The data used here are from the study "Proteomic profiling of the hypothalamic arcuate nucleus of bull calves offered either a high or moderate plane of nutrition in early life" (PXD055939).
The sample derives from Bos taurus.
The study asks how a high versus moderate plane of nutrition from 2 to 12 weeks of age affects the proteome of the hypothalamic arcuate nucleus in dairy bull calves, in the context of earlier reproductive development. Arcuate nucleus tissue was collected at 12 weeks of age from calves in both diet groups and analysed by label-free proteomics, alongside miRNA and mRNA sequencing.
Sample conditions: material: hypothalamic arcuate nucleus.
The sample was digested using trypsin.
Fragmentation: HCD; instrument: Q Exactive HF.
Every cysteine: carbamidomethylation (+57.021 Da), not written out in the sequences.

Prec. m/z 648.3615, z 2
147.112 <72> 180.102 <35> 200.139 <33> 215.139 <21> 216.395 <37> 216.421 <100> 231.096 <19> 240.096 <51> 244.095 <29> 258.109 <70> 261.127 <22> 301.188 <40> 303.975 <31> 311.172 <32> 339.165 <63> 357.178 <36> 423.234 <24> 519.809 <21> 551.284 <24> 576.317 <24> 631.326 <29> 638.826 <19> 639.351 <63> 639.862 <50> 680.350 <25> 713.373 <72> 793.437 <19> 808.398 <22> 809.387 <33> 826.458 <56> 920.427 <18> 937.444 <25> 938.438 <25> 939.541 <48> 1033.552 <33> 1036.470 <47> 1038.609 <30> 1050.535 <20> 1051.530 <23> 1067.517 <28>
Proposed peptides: {"EQVLLHQMAVK": "99%"}
Calculated mass: 1294.7067 Da
Mass error: +1.3 ppm
Share of listed intensity explained: 44%
Protein: Neural cell adhesion molecule L1 (L1CAM, A0A3Q1MLS9)
Taxon: Bos taurus
Order not shown by the fragments: E1-Q2, Q7-A9
Assignments: 147.112 is y1, 576.317 is y5, 713.373 is y6, 826.458 is y7, 939.541 is y8, 1038.609 is y9, 519.809 is y9++, 258.109 is b2, 357.178 is b3, 1050.535 is b9, 240.096 is b2-H2O, 339.165 is b3-H2O, 639.351 is p-H2O++, 1051.530 is b9 M+1